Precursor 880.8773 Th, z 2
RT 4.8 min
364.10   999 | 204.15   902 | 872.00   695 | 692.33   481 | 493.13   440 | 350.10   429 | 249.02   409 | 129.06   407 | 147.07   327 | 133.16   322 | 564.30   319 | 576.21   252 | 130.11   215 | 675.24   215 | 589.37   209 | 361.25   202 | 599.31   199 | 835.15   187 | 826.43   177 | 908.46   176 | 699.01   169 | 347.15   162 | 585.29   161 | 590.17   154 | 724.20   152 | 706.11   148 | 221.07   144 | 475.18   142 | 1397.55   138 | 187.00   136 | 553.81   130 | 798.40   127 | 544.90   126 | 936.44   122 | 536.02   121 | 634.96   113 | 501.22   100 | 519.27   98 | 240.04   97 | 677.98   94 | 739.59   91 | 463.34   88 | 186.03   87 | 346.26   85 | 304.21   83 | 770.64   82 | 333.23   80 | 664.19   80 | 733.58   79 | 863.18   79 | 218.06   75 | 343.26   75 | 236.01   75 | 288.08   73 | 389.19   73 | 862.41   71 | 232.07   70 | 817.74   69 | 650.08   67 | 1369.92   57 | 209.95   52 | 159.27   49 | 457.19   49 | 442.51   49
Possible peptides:
* [Gln->pyro-Glu]-QHTGERPFTC[Carbamidomethyl]AEC[Carbamidomethyl]GK, very strong
Modified residues: cyclisation to pyroglutamate on the N-terminus, carbamidomethylation on C10 and carbamidomethylation on C13
Calculated mass: 1759.7406 Da
Intensity explained: 62%
Backbone bonds with an ion: 11 of 14
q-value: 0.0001
Precursor neutral mass: 1759.740 Da
Order taken from the database: Q1-H2, E5-R6, P7-F8
Peaks accounted for:
364.10   999 = y3 | 204.15   902 = y2 | 872.00   695 = prec-H2O++ | 692.33   481 = b6 | 493.13   440 = y4 | 350.10   429 = b3 | 249.02   409 = b2 | 129.06   407 = y1-H2O | 147.07   327 = y1 | 133.16   322 = none | 564.30   319 = y5 | 576.21   252 = none | 130.11   215 = none | 675.24   215 = b6-NH3 | 589.37   209 = none | 361.25   202 = none | 599.31   199 = b10++ | 835.15   187 = none | 826.43   177 = none | 908.46   176 = none | 699.01   169 = none | 347.15   162 = y3-NH3 | 585.29   161 = none | 590.17   154 = none | 724.20   152 = y6 | 706.11   148 = none | 221.07   144 = a2 | 475.18   142 = y4-H2O | 1397.55   138 = b12 | 187.00   136 = y2-NH3 | 553.81   130 = none | 798.40   127 = none | 544.90   126 = none | 936.44   122 = b8 | 536.02   121 = none | 634.96   113 = b11++ | 501.22   100 = none | 519.27   98 = b9++ or b5-NH3 | 240.04   97 = none | 677.98   94 = y11++ | 739.59   91 = none | 463.34   88 = none | 186.03   87 = y2-H2O | 346.26   85 = none | 304.21   83 = none | 770.64   82 = none | 333.23   80 = none | 664.19   80 = a6 | 733.58   79 = none | 863.18   79 = none | 218.06   75 = none | 343.26   75 = none | 236.01   75 = none | 288.08   73 = none | 389.19   73 = b4-H2O | 862.41   71 = none | 232.07   70 = b2-NH3 | 817.74   69 = none | 650.08   67 = none | 1369.92   57 = none | 209.95   52 = none | 159.27   49 = none | 457.19   49 = none | 442.51   49 = none

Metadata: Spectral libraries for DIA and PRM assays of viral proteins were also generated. Enzymatic digestion was performed using trypsin. Acquisition was done on Orbitrap Fusion Lumos. MS2 resolution: low (0.5 m/z tolerance).